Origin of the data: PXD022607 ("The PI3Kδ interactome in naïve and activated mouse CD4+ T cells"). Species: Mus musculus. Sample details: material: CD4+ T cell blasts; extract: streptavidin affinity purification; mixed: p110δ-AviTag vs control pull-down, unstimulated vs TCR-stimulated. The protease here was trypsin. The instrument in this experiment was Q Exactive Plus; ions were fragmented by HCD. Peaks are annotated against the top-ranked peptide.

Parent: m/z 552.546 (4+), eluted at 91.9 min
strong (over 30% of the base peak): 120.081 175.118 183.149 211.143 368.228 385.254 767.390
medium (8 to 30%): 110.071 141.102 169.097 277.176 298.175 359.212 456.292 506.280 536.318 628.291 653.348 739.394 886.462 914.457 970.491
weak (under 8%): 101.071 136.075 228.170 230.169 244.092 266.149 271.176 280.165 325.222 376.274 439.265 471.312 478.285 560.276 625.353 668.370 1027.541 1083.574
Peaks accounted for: 101.071 = Q immonium, 120.081 = F immonium, 141.102 = int(PA-CO), 169.097 = int(PA), 175.118 = y1, 183.149 = int(LP-CO), 211.143 = int(LP), 230.169 = intact tag, 244.092 = int(QD), 266.149 = int(PAP), 271.176 = y2-NH3, 277.176 = y5^2+, 280.165 = int(PLS-H2O), 298.175 = int(PLS), 359.212 = b1, 368.228 = y3-NH3, 385.254 = y3, 439.265 = y4-NH3, 456.292 = y4, 478.285 = a2, 506.280 = b2, 536.318 = y5-NH3, 625.353 = a3, 628.291 = int(PLSSQD), 653.348 = b3, 668.370 = y6, 739.394 = a4, 767.390 = b4, 886.462 = a5, 914.457 = b5, 970.491 = y9, 1027.541 = b6, 1083.574 = y10
Best candidate: [TMT6plex]-EFFNFLPLSSQDPAPIR
Assignment confidence: 0.99
Molecular formula: C101[13C]4H156N23[15N]O28
Calculated monoisotopic mass: 2206.1625 Da
Species: Mus musculus